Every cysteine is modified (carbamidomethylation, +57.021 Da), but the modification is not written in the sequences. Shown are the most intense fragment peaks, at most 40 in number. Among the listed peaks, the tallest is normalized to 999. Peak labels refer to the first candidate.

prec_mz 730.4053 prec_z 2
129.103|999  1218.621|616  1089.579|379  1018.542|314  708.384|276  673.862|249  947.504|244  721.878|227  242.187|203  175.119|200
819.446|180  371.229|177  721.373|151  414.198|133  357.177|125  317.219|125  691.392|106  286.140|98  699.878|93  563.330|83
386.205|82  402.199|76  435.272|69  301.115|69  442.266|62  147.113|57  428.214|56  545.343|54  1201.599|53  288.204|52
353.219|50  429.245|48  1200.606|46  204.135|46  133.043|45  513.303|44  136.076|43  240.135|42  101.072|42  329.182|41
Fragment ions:
- 175.119: y1+ +R
- 288.204: y2+ +I
- 435.272: y3+ +F
- 563.330: y4+ +Q
- 691.392: y5+ +Q
- 819.446: y6+ +Q
- 947.504: y7+ +Q
- 1018.542: y8+ +A
- 1089.579: y9+ +A
- 1218.621: y10+ +E
- 673.862: y11++ +K
- 242.187: b2+ +LK
- 371.229: b3+ +E
- 442.266: b4+ +A
- 513.303: b5+ +A
- 1200.606: y10-H2O+
- 1201.599: y10-NH3+
- 353.219: b3-H2O+
- 329.182: internal-KEA
- 101.072: Q immonium
Best hit: LKEAAQQQQFIR
Probability correct: 99%
Protein: Spectrin alpha chain, non-erythrocytic 1-like (LOC116308157, A0A6P8J9G7) | Observed mass: 1458.796 Da | Order not shown by the fragments: none

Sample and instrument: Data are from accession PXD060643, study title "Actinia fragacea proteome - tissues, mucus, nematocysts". The sample is from Actinia fragacea. The sample: extract: SDT buffer protein extract, trypsin digest. Protein cleavage by trypsin. How were the spectra acquired? On Q Exactive HF, using HCD.